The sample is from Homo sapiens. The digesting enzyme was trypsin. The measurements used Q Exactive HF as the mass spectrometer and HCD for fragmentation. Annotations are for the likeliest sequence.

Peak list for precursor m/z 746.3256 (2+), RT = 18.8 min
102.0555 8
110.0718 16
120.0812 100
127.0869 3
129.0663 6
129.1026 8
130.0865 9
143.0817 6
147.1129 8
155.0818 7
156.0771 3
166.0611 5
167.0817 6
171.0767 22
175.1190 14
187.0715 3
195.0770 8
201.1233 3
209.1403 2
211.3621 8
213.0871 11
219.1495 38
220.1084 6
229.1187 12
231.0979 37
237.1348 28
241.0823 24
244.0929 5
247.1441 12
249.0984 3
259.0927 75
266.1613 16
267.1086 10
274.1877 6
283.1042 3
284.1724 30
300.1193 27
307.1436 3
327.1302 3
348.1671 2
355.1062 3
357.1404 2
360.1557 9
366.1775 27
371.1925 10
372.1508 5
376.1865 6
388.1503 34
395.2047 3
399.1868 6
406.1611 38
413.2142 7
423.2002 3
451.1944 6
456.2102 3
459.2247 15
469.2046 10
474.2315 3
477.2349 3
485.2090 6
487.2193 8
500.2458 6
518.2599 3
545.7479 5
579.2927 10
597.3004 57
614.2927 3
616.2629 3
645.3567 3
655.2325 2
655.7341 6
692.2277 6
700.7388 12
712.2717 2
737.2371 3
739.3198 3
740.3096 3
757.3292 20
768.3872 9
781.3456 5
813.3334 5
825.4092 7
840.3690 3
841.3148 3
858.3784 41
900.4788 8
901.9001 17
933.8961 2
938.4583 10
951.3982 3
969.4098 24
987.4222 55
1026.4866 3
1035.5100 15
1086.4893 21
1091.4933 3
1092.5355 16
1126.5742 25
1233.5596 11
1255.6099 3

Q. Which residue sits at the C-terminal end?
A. The residue is lysine (K).

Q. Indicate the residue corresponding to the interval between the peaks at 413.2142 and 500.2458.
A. Observed 87.0316, residue mass 87.0320, matched to serine (S).

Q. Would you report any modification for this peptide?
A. Yes, this peptide has carbamidomethylation on C7.

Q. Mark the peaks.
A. 147.1129: y1 +K, 284.1724: y2 +H, 413.2142: y3 +E, 500.2458: y4 +S, 597.3004: y5 +P, 757.3292: y6 +C(+57.02), 858.3784: y7 +T, 987.4222: y8 +E, 1086.4893: y9 +V, 1233.5596: y10 +F, 259.0927: b2 +EE, 406.1611: b3 +F, 129.1026: y1-18, 130.0865: y1-17, 266.1613: y2-18, 395.2047: y3-18, 579.2927: y5-18, 739.3198: y6-18, 740.3096: y6-17, 840.3690: y7-18, 969.4098: y8-18, 485.2090: y8-18^2+, 241.0823: b2-18, 388.1503: b3-18, 487.2193: b4-18, 616.2629: b5-18, 102.0555: a1, 231.0979: a2, 201.1233: int VE-28, 219.1495: int FV-28, 229.1187: int VE, 247.1441: int FV, 249.0984: int EH-18, 267.1086: int EH, 376.1865: int EFV, 451.1944: int PSEH, 477.2349: int FVET, 110.0718: imm(H), 120.0812: imm(F)

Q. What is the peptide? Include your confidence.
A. {"EEFVETC(+57.02)PSEHK": 0.99}

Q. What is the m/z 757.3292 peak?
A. The peak at m/z 757.3292 is y6: the last 6 residues (CPSEHK), charge 1+.

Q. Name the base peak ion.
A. The m/z 120.0812 peak is imm(F), meaning the immonium ion of phenylalanine.

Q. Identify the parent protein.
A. Microtubule-associated protein 2 (MAP2, P11137), residues 1267 to 1278.

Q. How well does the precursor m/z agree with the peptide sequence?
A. Calculated m/z 746.3247 implies an error of +1.3 ppm.